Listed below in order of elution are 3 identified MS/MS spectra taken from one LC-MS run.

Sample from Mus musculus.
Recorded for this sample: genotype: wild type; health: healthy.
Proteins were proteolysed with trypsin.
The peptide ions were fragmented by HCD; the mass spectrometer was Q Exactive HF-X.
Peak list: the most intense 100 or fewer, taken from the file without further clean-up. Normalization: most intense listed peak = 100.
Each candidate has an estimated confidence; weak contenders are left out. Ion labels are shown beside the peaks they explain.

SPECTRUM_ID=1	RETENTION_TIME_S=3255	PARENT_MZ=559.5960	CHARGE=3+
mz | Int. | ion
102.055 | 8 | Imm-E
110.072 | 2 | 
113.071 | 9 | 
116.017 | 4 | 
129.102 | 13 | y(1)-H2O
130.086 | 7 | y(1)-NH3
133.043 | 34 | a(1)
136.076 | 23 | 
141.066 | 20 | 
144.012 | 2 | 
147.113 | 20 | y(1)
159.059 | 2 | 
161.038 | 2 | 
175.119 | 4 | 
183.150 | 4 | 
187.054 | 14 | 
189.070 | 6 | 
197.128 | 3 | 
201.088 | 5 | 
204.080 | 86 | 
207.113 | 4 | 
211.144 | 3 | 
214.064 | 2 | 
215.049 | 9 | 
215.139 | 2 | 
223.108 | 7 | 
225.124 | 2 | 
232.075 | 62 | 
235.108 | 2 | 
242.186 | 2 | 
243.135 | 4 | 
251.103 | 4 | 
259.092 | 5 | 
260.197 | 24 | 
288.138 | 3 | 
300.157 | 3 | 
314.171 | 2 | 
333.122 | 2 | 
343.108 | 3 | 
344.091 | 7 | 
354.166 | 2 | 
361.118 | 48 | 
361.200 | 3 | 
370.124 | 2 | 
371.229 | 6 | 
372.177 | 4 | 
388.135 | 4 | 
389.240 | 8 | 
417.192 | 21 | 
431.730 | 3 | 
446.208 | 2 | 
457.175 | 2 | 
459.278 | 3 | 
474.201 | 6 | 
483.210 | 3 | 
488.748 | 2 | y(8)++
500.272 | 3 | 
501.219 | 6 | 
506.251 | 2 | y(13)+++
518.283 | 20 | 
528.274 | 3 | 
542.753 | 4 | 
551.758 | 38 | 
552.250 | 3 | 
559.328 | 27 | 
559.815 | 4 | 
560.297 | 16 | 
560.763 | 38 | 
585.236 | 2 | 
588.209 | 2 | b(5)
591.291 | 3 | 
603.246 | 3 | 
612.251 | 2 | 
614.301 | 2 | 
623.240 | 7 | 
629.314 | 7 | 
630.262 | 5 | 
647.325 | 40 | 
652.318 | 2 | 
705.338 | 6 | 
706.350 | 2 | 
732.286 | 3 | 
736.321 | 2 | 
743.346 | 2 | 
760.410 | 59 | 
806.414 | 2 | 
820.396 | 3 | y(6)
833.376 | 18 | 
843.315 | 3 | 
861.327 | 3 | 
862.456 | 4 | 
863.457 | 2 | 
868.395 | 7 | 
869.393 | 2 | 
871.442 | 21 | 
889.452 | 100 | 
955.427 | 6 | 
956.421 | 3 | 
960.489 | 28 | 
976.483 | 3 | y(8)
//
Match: C[Carbamidomethyl]PDNTLGVDC[Carbamidomethyl]IERK - fairly high

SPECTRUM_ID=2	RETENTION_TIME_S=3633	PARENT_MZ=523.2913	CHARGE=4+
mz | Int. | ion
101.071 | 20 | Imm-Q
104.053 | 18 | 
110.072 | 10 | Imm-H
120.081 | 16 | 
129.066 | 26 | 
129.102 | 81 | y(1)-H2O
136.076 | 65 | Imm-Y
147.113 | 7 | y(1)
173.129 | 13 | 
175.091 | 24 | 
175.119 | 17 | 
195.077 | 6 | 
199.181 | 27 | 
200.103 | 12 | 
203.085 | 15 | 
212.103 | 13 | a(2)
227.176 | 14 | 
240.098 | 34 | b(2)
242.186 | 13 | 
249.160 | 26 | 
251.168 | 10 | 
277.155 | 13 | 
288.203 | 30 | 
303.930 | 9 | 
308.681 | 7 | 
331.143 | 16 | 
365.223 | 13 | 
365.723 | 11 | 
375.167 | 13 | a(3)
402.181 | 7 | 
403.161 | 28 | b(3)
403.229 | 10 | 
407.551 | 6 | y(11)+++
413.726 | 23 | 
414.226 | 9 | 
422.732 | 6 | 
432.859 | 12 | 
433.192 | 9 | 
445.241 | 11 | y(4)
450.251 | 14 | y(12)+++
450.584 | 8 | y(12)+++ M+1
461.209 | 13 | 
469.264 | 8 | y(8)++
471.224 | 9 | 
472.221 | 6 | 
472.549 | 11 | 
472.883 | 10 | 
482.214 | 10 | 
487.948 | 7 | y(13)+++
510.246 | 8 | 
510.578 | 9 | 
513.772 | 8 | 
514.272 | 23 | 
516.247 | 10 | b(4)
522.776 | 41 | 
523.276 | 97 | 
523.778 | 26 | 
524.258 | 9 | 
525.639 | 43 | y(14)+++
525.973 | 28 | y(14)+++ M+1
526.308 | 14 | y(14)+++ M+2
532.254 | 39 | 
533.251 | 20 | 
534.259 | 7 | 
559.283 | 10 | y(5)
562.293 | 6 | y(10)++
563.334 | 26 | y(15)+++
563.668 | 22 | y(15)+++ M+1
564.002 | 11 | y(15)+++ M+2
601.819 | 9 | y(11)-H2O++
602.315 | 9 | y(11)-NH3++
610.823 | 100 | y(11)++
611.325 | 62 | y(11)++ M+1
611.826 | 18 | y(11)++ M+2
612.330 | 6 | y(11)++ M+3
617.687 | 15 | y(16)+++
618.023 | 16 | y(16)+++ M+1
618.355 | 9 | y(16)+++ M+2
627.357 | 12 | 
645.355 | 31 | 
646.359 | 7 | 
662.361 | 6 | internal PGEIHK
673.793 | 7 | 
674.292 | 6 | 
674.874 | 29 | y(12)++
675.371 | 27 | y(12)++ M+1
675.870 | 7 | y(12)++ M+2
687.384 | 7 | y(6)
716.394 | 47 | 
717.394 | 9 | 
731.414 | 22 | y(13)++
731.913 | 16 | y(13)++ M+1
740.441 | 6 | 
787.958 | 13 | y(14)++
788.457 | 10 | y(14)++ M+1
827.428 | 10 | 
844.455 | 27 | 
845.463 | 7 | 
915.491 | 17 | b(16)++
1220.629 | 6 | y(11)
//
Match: [Gln->pyro-Glu]-QQYIILKPGEIHKNPSNK - high
Likely interfering peptide: MAQALEDLR (2+), giving y(1) 175.119 | b(2) 203.085 | y(2) 288.203 | b(3) 331.143 | b(4) 402.181 | y(3) 403.229 | y(5) 645.355 | y(6) 716.394 | y(7) 844.455

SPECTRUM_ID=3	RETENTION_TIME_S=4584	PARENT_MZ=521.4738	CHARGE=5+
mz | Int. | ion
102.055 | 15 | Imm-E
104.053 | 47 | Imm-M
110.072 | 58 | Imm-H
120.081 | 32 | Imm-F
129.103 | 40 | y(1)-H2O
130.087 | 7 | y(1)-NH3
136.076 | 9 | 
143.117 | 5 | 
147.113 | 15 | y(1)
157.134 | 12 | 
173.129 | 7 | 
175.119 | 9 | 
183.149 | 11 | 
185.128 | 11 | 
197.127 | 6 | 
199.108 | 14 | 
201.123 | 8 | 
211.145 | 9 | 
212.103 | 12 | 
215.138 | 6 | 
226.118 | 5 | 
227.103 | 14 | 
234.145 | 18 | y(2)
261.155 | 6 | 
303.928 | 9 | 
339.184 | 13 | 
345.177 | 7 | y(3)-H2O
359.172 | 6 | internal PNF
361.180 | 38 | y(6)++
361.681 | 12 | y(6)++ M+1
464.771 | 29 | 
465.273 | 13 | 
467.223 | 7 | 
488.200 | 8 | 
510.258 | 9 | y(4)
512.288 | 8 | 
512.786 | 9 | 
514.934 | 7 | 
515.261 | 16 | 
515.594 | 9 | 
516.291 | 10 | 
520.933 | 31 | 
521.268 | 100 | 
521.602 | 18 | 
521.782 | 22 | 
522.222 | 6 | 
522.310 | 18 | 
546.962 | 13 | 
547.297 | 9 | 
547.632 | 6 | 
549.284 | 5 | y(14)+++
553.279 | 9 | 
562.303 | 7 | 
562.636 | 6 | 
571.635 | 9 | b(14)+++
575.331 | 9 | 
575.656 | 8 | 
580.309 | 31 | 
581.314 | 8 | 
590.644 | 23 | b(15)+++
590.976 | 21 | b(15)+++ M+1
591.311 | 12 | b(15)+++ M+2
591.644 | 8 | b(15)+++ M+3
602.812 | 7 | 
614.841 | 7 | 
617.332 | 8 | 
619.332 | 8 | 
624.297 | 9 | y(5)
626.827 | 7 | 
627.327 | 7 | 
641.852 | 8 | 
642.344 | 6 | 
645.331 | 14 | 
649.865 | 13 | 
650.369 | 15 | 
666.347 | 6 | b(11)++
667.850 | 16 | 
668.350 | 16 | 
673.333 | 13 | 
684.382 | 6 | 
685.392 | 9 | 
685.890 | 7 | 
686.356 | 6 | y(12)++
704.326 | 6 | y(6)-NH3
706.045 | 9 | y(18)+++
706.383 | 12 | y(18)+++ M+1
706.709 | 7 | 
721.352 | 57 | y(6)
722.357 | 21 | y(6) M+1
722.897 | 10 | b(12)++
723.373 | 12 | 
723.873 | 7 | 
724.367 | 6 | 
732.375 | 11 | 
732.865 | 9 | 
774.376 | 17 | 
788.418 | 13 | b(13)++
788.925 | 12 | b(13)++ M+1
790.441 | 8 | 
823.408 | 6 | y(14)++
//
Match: MNNKPLFLHHVIMHGIPNFESK - high